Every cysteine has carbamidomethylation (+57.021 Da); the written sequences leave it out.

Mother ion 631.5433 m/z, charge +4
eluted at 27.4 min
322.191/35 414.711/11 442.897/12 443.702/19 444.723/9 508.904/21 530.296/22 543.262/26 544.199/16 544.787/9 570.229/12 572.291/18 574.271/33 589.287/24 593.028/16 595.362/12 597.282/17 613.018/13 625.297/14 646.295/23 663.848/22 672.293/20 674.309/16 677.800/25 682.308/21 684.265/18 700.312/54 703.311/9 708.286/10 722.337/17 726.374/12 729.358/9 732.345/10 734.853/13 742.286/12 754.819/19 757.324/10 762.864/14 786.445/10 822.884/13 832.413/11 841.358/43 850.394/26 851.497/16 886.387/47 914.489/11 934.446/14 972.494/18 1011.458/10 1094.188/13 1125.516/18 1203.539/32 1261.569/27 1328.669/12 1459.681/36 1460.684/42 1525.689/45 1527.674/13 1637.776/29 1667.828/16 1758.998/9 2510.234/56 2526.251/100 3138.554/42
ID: VGHDYQWIGLNDKM[Oxidation]FEHDFR (90%)
Modifications: oxidation on M14
Formula: C114H159N31O33S
Calculated mass: 2522.1437 Da
Measured neutral mass: 2522.144 Da
Fragment matches: 322.19: y_2 +FR, 574.27: y_4 +HD, 703.31: y_5 +E, 850.39: y_6 +F, 1125.52: y_8 +KM[Oxidation], 677.80: y_10 2+ +ND, 508.90: y_12 3+ +GL, 1637.78: y_13 +I, 700.31: b_6, 886.39: b_7 +W, 443.70: b_7 2+, 1203.54: y_19-H2O 2+, 682.31: b_6-H2O

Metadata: The sample analysed here came from Homo sapiens. The study asks which factors drive structural valve deterioration of bioprosthetic heart valves fixed with ethylene glycol diglycidyl ether (EGDE) instead of glutaraldehyde. Proteomes of EGDE-treated bioprosthetic valves explanted because of structural valve deterioration were compared with native aortic valves excised for calcific aortic valve disease. Leaflet tissue homogenised in T-PER with protease inhibitors, acetone precipitation, urea, DTT/iodoacetamide, trypsin digestion, C18 ZipTip desalting; nanoUHPLC C18 (Bruker Fifteen column), timsTOF Pro DDA-PASEF, positive mode. The enzyme used for digestion was trypsin.